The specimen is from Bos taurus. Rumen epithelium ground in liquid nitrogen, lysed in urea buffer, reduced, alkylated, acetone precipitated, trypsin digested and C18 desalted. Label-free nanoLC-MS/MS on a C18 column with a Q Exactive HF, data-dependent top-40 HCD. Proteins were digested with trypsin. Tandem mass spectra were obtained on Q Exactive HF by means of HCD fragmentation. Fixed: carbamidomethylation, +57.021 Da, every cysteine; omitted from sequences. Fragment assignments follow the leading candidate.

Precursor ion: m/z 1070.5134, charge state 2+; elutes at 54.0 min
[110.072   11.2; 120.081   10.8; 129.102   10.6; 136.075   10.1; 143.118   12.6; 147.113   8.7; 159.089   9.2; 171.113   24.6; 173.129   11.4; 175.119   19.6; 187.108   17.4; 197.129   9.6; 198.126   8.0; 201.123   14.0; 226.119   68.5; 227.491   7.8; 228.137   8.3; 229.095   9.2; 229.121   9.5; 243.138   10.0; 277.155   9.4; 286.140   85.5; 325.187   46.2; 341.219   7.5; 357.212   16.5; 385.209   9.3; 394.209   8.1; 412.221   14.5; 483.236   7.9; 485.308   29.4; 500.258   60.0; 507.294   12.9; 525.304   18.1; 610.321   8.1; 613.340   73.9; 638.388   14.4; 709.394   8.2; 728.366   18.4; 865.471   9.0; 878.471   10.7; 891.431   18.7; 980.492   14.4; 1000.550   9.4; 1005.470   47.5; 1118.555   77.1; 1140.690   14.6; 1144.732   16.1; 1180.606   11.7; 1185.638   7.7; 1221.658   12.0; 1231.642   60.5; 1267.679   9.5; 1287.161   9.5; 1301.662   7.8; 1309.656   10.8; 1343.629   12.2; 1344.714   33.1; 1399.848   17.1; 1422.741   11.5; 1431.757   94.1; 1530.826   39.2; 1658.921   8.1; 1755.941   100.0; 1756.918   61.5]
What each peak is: 147.113 (y1 +K) | 865.471 (y7) | 980.492 (y8 +N(+0.98)) | 1180.606 (y10 +SL) | 1309.656 (y11 +E) | 1422.741 (y12 +I) | 129.102 (y1-H2O) | 136.075 (Y immonium)
What it could be:
#1 TDLEMQIESLN(+0.98)EELAYLK (confidence 0.50)
#2 TVQTMKGRGNYQNCPVMR (confidence 0.10)
#3 anything else (confidence 0.40)